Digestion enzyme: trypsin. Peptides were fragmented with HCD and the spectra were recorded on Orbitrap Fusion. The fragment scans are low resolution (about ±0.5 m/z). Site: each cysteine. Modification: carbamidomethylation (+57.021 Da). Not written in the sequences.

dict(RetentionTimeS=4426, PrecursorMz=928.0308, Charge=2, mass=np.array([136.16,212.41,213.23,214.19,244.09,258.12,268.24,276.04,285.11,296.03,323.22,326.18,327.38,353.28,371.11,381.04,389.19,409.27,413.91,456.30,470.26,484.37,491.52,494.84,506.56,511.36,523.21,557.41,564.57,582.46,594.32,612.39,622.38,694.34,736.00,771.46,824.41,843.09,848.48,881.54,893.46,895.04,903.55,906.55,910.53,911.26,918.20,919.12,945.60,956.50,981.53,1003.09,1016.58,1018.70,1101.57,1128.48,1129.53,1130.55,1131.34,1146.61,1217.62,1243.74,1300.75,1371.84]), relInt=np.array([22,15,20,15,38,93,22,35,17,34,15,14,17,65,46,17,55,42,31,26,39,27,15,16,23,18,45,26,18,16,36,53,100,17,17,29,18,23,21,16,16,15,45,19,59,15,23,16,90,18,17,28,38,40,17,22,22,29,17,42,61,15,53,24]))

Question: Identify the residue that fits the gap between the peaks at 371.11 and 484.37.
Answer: That is a gap of 113.26, so it matches leucine or isoleucine (L/I) (residue mass 113.08).

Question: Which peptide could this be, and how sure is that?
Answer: SAVLLAGLNAPGTTTVIEK
Assignment confidence: 99%

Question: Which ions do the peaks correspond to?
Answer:
| m/z | ion |
|---|---|
| 258.12 | b3 |
| 276.04 | y2 |
| 353.28 | b4-H2O |
| 371.11 | b4 |
| 389.19 | y3 |
| 456.30 | a5 |
| 470.26 | y4-H2O |
| 484.37 | b5 |
| 594.32 | b7-H2O |
| 612.39 | b7 |
| 622.38 | y12²⁺ |
| 848.48 | y8 |
| 893.46 | b10-NH3 |
| 910.53 | b10 |
| 945.60 | y9 |
| 1016.58 | y10 |
| 1130.55 | y11 |
| 1243.74 | y12 |
| 1300.75 | y13 |
| 1371.84 | y14 |

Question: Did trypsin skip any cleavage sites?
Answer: The peptide contains none.

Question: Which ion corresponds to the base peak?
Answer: The ion observed at m/z 622.38 is y12²⁺. It represents the last 12 residues (LNAPGTTTVIEK), charge 2+.